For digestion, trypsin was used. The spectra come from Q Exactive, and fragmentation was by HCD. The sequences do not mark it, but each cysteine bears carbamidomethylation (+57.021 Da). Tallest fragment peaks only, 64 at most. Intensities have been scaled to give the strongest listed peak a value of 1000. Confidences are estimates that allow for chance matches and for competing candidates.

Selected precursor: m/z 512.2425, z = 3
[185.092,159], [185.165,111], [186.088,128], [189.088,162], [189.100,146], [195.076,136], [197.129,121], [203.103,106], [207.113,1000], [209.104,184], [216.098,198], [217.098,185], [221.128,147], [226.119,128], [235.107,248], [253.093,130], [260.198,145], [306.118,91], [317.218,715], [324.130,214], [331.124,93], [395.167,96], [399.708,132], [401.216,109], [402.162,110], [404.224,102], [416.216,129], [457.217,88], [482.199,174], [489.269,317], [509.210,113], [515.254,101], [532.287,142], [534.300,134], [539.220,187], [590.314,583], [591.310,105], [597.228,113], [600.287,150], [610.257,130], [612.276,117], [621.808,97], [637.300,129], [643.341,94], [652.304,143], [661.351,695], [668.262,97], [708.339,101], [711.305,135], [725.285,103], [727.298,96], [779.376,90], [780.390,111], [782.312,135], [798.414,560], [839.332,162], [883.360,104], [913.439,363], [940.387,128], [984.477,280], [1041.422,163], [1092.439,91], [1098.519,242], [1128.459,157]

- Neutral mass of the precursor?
  Computed: 1533.706 Da. Method: (m/z − 1.00728) × 3.

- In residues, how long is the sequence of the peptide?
  The peptide is 15 residues long.

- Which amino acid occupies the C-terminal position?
  Lysine, written K.

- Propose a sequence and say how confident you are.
  FSTTNADHATGDGIK [99%]

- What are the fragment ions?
  int(TT-H2O)	185.092
int(NA)	186.088
int(ST)	189.088
int(TT)	203.103
a2	207.113
int(HA)	209.104
int(TN)	216.098
b2-H2O	217.098
b2	235.107
int(DH)	253.093
y2	260.198
y3	317.218
int(ADH)	324.130
int(TGDG)	331.124
int(ADHA)	395.167
y8 2+	399.708
int(TNAD)	402.162
y9 2+	457.217
y5	489.269
y6	590.314
y12 2+	600.287
y7-H2O	643.341
y7	661.351
y8-H2O	780.390
y8	798.414
y9	913.439
y10	984.477
y11	1098.519

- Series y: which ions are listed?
  y2, y3, y5, y6, y7, y8, y9, y10, y11 and y12.

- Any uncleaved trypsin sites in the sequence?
  No missed cleavages.

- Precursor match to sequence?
  The computed m/z is 512.2426; the error is therefore -0.2 ppm.

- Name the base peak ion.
  m/z 207.113 = a2; the first 2 residues (FS), charge 1+, minus CO.